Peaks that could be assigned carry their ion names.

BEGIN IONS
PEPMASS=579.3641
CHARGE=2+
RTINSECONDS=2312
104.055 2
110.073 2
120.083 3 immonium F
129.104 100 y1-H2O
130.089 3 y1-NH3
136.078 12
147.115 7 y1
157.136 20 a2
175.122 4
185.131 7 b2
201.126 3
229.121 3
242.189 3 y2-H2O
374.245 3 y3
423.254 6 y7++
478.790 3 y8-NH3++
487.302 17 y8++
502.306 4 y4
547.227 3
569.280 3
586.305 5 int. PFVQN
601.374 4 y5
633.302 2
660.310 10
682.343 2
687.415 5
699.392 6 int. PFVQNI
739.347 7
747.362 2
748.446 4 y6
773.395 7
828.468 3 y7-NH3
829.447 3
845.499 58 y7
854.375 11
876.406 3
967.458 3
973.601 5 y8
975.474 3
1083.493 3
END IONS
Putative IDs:
1) AIKPFVQNIK	near certain
Chemical formula: C55H92N14O13
Monoisotopic mass: 1156.6968 Da
Cleavages seen: 7 of 9
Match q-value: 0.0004
Observed mass: 1156.714 Da
Residues whose order the peaks leave open: A1-I2, N8-I9

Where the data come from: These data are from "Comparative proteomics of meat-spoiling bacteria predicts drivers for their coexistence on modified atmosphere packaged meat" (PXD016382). Sample conditions: material: bacterial cells; medium: meat simulation medium; time: exponential growth phase. Peptides were produced with trypsin as the protease. Acquisition: HCD on Q Exactive HF-X.